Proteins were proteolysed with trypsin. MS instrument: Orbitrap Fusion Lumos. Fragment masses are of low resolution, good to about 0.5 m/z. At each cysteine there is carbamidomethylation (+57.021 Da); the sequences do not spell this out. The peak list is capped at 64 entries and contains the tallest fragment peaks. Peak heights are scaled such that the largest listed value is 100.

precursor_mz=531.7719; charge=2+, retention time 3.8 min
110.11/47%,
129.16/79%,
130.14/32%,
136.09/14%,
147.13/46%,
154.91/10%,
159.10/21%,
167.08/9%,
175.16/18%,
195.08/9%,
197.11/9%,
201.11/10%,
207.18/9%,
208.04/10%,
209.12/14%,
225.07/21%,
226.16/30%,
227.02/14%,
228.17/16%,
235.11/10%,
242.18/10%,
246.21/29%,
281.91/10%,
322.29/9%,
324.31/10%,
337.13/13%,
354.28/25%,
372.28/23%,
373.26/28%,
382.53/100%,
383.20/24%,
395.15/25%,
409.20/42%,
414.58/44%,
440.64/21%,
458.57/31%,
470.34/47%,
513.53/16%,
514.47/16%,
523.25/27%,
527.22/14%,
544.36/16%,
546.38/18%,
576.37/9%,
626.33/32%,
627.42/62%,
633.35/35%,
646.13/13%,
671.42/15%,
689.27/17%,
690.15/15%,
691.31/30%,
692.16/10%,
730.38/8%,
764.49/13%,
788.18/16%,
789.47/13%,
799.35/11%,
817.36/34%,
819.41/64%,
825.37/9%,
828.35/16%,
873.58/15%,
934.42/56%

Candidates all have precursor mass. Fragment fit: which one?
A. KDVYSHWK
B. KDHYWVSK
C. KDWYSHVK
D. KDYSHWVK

Answer: C
Totals of matched b and y ions: 6 for A, 6 for B, 10 for C and 7 for D.

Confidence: almost certain
Explained peaks: 129.16 y1-H2O | 819.41 y6 | 934.42 y7 | 470.34 y4 | 110.11 imm. H | 147.13 y1 | 409.20 b6++ | 633.35 y5 | 817.36 b6 | 226.16 b2-H2O | 246.21 y2 | 383.20 y3 | 159.10 imm. W | 228.17 y2-H2O | 136.09 imm. Y | 799.35 b6-H2O